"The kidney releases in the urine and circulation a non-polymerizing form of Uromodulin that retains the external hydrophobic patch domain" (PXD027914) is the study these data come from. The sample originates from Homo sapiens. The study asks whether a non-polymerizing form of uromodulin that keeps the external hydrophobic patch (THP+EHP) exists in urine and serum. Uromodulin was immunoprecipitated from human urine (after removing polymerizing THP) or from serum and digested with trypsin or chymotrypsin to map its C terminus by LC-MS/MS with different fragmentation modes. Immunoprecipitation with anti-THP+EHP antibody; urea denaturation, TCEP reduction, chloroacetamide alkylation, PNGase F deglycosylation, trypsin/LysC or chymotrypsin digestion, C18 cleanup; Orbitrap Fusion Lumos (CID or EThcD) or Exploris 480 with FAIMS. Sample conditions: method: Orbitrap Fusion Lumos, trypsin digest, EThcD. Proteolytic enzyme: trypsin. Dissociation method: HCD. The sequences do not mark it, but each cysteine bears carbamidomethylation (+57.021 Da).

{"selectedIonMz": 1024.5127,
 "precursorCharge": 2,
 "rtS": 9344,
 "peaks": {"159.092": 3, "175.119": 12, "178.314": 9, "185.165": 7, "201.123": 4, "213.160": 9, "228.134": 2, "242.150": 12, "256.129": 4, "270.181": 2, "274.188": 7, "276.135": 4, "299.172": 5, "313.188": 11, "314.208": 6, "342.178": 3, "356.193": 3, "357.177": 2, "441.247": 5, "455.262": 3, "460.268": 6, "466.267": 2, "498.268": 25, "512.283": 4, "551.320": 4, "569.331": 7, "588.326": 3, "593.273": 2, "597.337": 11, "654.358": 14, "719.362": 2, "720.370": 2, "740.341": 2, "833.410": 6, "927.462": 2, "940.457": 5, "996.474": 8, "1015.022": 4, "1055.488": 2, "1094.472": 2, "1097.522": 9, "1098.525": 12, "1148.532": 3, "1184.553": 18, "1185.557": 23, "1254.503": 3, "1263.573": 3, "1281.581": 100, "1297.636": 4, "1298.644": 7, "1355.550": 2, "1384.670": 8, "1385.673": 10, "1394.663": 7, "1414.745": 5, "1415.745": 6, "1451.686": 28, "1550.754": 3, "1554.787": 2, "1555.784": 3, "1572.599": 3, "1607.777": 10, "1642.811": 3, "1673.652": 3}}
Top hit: (+43.01)-VVAQGVGIPEDSIFTMADR (90%)
PTMs: carbamylation on the N-terminus
Peaks accounted for:
1281.58  y11
1451.69  y13
498.27  b5
654.36  b7
242.15  b2
175.12  y1
313.19  b3
597.34  b6
1607.78  y15
1394.66  y12
940.46  y8
441.25  b4
299.17  internal-VAQ
201.12  internal-SI
1550.75  y14
356.19  internal-VAQG
1263.57  y11-H2O
342.18  internal-QGVG
593.27  y5
740.34  y6
1055.49  y9
270.18  internal-VGI